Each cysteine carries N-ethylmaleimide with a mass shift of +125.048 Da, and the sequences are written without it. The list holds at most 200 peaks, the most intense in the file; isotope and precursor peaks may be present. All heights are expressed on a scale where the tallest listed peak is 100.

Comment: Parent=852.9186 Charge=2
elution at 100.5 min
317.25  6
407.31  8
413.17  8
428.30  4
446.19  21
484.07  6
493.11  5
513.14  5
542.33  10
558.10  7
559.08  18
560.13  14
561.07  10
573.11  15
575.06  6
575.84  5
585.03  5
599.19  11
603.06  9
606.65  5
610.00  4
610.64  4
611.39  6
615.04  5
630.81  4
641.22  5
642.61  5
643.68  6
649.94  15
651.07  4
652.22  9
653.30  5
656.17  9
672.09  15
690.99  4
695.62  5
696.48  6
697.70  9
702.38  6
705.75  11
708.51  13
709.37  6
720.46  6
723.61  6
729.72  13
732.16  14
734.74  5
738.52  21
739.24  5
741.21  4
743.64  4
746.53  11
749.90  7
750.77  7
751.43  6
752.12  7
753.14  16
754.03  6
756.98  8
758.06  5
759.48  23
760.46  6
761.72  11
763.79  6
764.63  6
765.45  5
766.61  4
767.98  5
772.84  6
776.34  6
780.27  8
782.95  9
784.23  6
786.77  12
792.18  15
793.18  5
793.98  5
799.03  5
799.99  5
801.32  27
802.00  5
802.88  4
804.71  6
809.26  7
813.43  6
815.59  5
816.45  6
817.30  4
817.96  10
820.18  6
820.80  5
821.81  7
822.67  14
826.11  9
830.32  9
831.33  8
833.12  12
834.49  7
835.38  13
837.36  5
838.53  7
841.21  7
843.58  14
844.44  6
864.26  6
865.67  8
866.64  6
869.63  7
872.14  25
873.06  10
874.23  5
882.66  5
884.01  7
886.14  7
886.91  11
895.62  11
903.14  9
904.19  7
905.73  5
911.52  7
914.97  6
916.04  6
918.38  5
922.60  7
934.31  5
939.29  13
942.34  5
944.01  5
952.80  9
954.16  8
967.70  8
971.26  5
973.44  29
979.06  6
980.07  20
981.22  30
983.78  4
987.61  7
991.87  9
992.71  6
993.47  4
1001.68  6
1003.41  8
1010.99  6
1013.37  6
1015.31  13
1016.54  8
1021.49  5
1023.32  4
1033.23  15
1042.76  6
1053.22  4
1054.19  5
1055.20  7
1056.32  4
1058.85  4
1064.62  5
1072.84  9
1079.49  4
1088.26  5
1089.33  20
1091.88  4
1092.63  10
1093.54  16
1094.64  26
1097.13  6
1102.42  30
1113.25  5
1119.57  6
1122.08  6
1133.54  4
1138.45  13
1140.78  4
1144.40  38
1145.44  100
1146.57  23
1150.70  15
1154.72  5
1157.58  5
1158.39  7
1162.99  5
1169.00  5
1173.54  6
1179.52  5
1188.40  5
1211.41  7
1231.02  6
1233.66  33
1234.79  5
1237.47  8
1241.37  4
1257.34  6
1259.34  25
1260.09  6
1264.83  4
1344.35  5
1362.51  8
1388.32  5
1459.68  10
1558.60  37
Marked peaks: 446.19 y4+ | 559.08 y5+ +I | 672.09 y6+ +L | 801.32 y7+ +E | 973.44 y9+ +TA | 1102.42 y10+ +E | 1233.66 y11+ +M | 1362.51 y12+ +E | 603.06 b5+ | 732.16 b6+ +E | 833.12 b7+ +T | 1033.23 b9+ +AE | 1259.34 b11+ +LI | 1558.60 b14+ +EAV | 585.03 b5-H2O+ | 1015.31 b9-H2O+ | 1459.68 b13+ or y13-NH3+ | 1234.79 y11+ isotope
First choice: DINEMETAELIEAVK [0.99]
Modifications: none
Formula: C72H121N17O28S
Calculated monoisotopic mass: 1703.8288 Da
Share of listed intensity explained: 18%
Bonds covered: 10 of 14
Observed mass: 1703.823 Da
Residues the ladder does not order: D1-N3, E12-V14

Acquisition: Digested with trypsin. Run on Orbitrap Fusion Lumos, fragmented with CID. Expect fragment mass errors of up to 0.5 m/z.